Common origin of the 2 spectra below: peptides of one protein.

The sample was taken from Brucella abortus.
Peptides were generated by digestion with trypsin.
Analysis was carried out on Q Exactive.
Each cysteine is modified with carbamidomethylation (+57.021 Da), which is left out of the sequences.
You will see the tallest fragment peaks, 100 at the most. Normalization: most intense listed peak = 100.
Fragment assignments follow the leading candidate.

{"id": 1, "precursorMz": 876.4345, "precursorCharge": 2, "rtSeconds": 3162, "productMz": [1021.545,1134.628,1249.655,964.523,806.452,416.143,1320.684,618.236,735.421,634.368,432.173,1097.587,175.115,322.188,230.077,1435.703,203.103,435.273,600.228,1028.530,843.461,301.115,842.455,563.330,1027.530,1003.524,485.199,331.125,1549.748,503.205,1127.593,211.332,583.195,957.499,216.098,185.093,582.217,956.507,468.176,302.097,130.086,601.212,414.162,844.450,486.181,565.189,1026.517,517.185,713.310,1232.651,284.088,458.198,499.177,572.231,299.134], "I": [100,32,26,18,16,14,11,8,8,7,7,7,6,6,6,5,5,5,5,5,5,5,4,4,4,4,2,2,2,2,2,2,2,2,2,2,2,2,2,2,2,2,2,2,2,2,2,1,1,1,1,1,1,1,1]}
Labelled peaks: 185.093 b2-H2O+; 203.103 b2+; 216.098 TN internal; 230.077 ND internal; 299.134 b3-H2O+; 301.115 NDA internal; 302.097 DAD internal; 322.188 y2+; 331.125 TND internal; 414.162 b4-H2O+; 416.143 NDAD internal; 432.173 b4+; 435.273 y3+; 485.199 b5-H2O+; 486.181 b5-NH3+; 503.205 b5+; 563.330 y4+; 600.228 b6-H2O+; 601.212 b6-NH3+; 618.236 b6+; 634.368 y5+; 713.310 b7-H2O+; 735.421 y6+; 806.452 y7+; 964.523 y9+; 1003.524 y10-H2O+; 1021.545 y10+; 1134.628 y11+; 1249.655 y12+; 1320.684 y13+; 1549.748 y15+
Peptide call: TTNDADIGSAATAQIFR
How sure: confident

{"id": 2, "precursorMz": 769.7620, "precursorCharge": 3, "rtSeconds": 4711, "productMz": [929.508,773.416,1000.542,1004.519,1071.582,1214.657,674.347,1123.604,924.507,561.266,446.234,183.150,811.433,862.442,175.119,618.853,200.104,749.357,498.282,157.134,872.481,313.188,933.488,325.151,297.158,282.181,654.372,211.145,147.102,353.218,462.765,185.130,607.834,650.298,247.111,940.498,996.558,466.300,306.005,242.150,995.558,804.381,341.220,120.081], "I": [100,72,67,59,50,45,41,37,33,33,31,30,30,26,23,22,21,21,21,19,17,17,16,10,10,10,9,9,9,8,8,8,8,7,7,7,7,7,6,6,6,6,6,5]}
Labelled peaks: 157.134 a2+; 175.119 y1+; 185.130 b2+; 200.104 AQ internal; 242.150 b3+; 313.188 LAQ internal; 341.220 b4+; 446.234 y4+; 561.266 y5+; 674.347 y6+; 773.416 y7+; 811.433 b8+; 872.481 y8+; 924.507 b9+; 929.508 y9+; 995.558 b10+; 996.558 b10+ iso1; 1000.542 y10+; 1071.582 y11+; 1123.604 b11+
Peptide call: AIGVENQVLAQLAAGVVLDEAAR
How sure: confident

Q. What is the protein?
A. Parvulin-like PPIase (BruAb1_1145, Q57D00).

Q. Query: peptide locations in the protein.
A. AIGVENQVLAQLAAGVVLDEAAR (82-104), TTNDADIGSAATAQIFR (533-549).

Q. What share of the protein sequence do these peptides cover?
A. 40/628 residues (6%).